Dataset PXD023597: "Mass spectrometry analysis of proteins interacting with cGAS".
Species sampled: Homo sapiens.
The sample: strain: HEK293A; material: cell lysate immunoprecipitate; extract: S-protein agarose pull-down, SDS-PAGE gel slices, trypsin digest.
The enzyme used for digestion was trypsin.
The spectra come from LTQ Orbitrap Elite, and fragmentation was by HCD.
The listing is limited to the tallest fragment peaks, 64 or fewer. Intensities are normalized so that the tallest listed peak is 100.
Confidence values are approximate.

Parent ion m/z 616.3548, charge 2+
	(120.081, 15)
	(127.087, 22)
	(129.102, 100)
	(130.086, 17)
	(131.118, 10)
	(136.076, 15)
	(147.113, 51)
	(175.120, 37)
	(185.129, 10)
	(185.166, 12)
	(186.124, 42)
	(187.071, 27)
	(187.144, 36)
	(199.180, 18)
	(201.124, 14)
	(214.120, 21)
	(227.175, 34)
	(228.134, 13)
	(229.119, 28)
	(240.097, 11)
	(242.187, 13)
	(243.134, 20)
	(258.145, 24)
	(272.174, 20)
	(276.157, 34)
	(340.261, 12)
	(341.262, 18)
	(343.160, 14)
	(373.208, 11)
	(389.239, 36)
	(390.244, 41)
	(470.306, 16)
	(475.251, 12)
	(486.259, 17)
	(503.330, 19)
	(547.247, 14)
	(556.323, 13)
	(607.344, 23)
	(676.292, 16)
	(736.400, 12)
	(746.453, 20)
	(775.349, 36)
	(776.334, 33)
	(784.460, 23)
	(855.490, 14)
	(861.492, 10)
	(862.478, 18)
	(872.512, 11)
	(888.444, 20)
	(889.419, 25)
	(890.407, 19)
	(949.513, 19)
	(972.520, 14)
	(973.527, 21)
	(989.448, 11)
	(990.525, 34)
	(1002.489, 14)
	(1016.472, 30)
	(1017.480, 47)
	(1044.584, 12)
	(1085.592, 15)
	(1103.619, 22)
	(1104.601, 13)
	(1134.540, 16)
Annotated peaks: y1 +K (147.113); y6 (746.453); y7 +D (861.492); y8 +E (990.525); y9 +L (1103.619); b2 +KL (242.187); b4 +ED (486.259); b8 (972.520); b9 +L (1085.592); y1-18 (129.102); y1-17 (130.086); y3-17 (390.244); prec-18^2 (607.344); imm(F) (120.081)
Best match: KLEDGPK[Carbamidomethyl]FLK - more likely than not
Precursor neutral mass: 1230.695 Da